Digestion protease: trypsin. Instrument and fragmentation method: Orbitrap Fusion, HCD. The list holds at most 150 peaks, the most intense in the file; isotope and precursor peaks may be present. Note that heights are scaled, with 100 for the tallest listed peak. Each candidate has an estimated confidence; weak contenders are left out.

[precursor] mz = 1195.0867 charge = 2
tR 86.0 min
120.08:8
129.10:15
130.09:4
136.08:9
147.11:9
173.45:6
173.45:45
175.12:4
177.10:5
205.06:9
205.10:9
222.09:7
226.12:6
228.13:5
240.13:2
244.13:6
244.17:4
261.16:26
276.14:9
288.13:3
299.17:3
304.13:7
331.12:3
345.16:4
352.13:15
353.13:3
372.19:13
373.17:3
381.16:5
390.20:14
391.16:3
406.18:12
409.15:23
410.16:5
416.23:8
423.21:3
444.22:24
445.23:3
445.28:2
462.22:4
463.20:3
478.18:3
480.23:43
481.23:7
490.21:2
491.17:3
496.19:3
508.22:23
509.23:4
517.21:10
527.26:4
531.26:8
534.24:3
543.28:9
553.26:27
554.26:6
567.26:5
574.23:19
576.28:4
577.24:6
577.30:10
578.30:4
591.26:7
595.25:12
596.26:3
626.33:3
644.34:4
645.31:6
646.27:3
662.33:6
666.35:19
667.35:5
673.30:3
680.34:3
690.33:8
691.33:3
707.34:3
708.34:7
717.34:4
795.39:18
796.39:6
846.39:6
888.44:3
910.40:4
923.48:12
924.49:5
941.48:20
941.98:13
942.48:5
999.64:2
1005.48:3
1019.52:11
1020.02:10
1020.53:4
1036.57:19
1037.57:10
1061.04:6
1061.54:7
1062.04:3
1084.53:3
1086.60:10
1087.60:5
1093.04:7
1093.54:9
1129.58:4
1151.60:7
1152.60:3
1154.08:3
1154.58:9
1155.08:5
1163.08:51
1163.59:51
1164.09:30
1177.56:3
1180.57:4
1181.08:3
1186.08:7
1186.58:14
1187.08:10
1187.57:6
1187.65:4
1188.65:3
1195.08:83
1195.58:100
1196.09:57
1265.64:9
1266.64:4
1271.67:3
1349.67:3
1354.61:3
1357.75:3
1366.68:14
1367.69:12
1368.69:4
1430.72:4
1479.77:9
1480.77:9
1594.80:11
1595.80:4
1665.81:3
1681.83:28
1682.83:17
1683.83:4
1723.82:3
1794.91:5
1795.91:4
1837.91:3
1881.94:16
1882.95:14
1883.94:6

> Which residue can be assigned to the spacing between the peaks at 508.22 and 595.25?
Gap 87.03: serine (S), residue mass 87.03.

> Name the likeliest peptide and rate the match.
GFM[Oxidation]GVSISDLTNDLKELYENK
Est. probability: 99%

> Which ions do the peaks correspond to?
120.08	imm F
129.10	y1-H2O
130.09	y1-NH3
136.08	imm Y
147.11	y1
177.10	a2
205.06	M[Oxidation]G internal
205.10	b2
244.13	y2-NH3
261.16	y2
288.13	b3-CH4SO
304.13	M[Oxidation]GV internal
331.12	TND internal
345.16	b4-CH4SO
352.13	b3
353.13	b3 M+1
372.19	y3-H2O
373.17	y3-NH3
381.16	a4
390.20	y3
391.16	M[Oxidation]GVS internal
409.15	b4
410.16	b4 M+1
444.22	b5-CH4SO
445.23	b5-CH4SO M+1
480.23	a5
481.23	a5 M+1
490.21	b5-H2O
508.22	b5
509.23	b5 M+1
531.26	b6-CH4SO
553.26	y4
554.26	y4 M+1
567.26	a6
577.24	b6-H2O
595.25	b6
596.26	b6 M+1
644.34	b7-CH4SO
666.35	y5
667.35	y5 M+1
680.34	a7
690.33	b7-H2O
691.33	b7-H2O M+1
708.34	b7
795.39	y6
796.39	y6 M+1
910.40	b9
923.48	y7
924.49	y7 M+1
941.48	y16(2+)
941.98	y16(2+) M+1
942.48	y16(2+) M+2
1005.48	b10-H2O
1019.52	y18(2+)
1020.02	y18(2+) M+1
1020.53	y18(2+) M+2
1036.57	y8
1037.57	y8 M+1
1061.04	y19-CH4SO(2+)
1061.54	y19-CH4SO(2+) M+1
1062.04	y19-CH4SO(2+) M+2
1084.53	y19-NH3(2+)
1093.04	y19(2+)
1093.54	y19(2+) M+1
1151.60	y9
1152.60	y9 M+1
1163.08	p-CH4SO(2+)
1163.59	p-CH4SO(2+) M+1
1164.09	p-CH4SO(2+) M+2
1186.08	p-H2O(2+)
1186.58	p-NH3(2+)
1187.08	p-NH3(2+) M+1
1195.08	p(2+)
1195.58	p(2+) M+1
1196.09	p(2+) M+2
1265.64	y10
1266.64	y10 M+1
1349.67	y11-NH3
1366.68	y11
1367.69	y11 M+1
1368.69	y11 M+2
1479.77	y12
1480.77	y12 M+1
1681.83	y14
1682.83	y14 M+1
1683.83	y14 M+2
1723.82	b16
1794.91	y15
1795.91	y15 M+1
1881.94	y16
1882.95	y16 M+1
1883.94	y16 M+2

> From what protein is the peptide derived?
Periplasmic serine endoprotease (SMUL_1965, A0AA86ALV4, Sulfurospirillum multivorans), residues 274 to 294.